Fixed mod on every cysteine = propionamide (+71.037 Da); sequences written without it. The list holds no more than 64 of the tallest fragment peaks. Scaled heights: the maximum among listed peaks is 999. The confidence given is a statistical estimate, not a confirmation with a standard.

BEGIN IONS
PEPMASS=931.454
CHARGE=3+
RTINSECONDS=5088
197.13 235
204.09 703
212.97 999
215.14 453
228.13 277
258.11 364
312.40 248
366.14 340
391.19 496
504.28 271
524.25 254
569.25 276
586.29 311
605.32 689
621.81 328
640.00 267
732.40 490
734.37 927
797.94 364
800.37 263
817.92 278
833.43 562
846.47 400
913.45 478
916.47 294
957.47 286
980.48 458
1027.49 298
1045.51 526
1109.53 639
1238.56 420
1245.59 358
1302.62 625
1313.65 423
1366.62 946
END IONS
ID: TIDELKEQVDAALGAEEM(ox)VETLTDR (secure, 99%)
Elemental formula: C116H194N30O47S | Calculated mass: 2791.3433 Da | Explained intensity: 58% | Bond coverage: 12 of 24 | Protein's organism: Bos taurus | Observed mass: 2791.340 Da
Labelled peaks: 197.13 [b2-H2O] | 215.14 [b2] | 228.13 [internal QV] | 258.11 [internal EQ] | 391.19 [y3] | 504.28 [y4] | 586.29 [b10 2+] | 605.32 [y5] | 621.81 [b11 2+] | 734.37 [y6] | 833.43 [y7] | 916.47 [y8-CH4SO] | 980.48 [y8] | 1045.51 [y9-CH4SO] | 1238.56 [y10] | 1245.59 [y11-CH4SO] | 1302.62 [y12-CH4SO] | 1313.65 [b12] | 1366.62 [y12]

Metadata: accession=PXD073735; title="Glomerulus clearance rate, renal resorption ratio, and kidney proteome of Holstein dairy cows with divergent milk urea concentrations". Sample source (organism): Bos taurus. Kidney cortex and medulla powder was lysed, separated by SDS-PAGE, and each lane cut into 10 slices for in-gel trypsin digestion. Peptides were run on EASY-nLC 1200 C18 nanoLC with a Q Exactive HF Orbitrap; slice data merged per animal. Experimental condition: strain: German Holstein; material: kidney cortex and medulla; medium: total mixed ration, 15% crude protein. Digestion was done with trypsin. MS used: Q Exactive HF.